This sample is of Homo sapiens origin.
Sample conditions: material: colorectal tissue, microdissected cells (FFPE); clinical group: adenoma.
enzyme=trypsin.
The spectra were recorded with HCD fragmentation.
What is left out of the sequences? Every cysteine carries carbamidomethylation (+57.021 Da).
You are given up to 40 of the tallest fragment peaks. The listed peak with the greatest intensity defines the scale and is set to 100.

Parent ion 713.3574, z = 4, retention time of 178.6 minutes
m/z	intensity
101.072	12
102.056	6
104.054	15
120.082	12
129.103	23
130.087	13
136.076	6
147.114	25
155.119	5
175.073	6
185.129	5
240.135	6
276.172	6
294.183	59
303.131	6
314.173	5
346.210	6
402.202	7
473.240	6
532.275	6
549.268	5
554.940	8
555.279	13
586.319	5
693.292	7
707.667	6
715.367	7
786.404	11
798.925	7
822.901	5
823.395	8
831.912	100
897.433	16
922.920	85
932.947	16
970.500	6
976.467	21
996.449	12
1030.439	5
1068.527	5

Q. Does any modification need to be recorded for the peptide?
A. The answer is no.

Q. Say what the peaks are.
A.
147.114 y(1) +K
346.210 y(3) +AQ
532.275 y(5) +GE
831.912 y(15)++
554.940 y(15)+++
897.433 y(16)++ +M
932.947 y(17)++ +A
976.467 y(18)++ +S
1068.527 y(20)++ +AL
175.073 b(2) +SS
303.131 b(3) +Q
402.202 b(4) +V
473.240 b(5) +A
586.319 b(6) +I
715.367 b(7) +E
786.404 b(8) +A
129.103 y(1)-H2O
130.087 y(1)-NH3
822.901 y(15)-H2O++
823.395 y(15)-NH3++
185.129 internal AI
314.173 internal AIE
101.072 Q immonium
102.056 E immonium
104.054 M immonium
120.082 F immonium
555.279 y(15)+++ isotope

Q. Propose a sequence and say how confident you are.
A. SSQVAIEALSAMPTVRSFANEEGEAQK, confident, 99%

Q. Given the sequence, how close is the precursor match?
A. The theoretical value, m/z 713.3539, yields a relative error of +4.9 ppm.